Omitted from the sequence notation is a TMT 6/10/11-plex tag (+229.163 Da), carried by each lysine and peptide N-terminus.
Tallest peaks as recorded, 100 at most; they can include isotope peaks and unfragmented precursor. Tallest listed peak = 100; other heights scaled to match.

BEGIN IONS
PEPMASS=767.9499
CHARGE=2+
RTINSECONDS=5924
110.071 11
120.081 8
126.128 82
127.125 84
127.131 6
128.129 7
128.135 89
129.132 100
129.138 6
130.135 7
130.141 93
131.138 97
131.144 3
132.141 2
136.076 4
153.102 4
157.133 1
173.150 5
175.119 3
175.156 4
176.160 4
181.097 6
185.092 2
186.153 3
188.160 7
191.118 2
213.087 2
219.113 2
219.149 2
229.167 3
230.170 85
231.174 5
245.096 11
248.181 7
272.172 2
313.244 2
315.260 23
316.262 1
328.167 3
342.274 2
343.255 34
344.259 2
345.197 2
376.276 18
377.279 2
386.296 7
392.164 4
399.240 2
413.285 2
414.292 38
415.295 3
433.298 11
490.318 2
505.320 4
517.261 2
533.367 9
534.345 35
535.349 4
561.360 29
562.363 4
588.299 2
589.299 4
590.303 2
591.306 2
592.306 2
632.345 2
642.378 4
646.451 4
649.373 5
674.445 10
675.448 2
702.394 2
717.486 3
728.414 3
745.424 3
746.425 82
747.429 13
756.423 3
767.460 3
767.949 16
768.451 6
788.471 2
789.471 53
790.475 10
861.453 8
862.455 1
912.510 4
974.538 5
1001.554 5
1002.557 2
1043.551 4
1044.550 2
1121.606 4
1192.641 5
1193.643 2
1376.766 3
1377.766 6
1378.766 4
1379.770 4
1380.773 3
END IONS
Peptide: LAFLDPDTGK, probability 0.99
Theoretical neutral mass: 1533.8808 Da
Cleavages seen: 9 of 9
Taxon: Homo sapiens
Order not shown by the fragments: none
Peaks accounted for: 120.081 (immonium F), 126.128 (reporter ion), 127.125 (reporter ion), 127.131 (reporter ion), 128.129 (reporter ion), 128.135 (reporter ion), 129.132 (reporter ion), 129.138 (reporter ion), 130.135 (reporter ion), 130.141 (reporter ion), 131.138 (reporter ion), 131.144 (reporter ion), 132.141 (reporter ion+i), 185.092 (int. DP-CO), 191.118 (int. AF-CO), 213.087 (int. DP), 219.113 (int. AF), 230.170 (tag ion), 231.174 (tag ion+i), 315.260 (a1), 316.262 (a1+i), 343.255 (b1), 344.259 (b1+i), 376.276 (y1), 377.279 (y1+i), 386.296 (a2), 414.292 (b2), 415.295 (b2+i), 433.298 (y2), 533.367 (a3), 534.345 (y3), 535.349 (y3+i), 561.360 (b3), 562.363 (b3+i), 632.345 (y4-NH3), 646.451 (a4), 649.373 (y4), 674.445 (b4), 675.448 (b4+i), 728.414 (y5-H2O), 746.425 (y5), 747.429 (y5+i), 767.949 (precursor²⁺), 768.451 (precursor²⁺+i), 789.471 (b5), 790.475 (b5+i), 861.453 (y6), 862.455 (y6+i), 974.538 (y7), 1001.554 (b7), 1002.557 (b7+i), 1121.606 (y8), 1192.641 (y9), 1193.643 (y9+i)

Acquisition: The sample was prepared from Homo sapiens. Recorded for this sample: strain: HUDEP2; material: cells; mixed conditions: wild type and HBB knockout. For digestion, trypsin was used. Spectra from LTQ Orbitrap, fragmentation method HCD.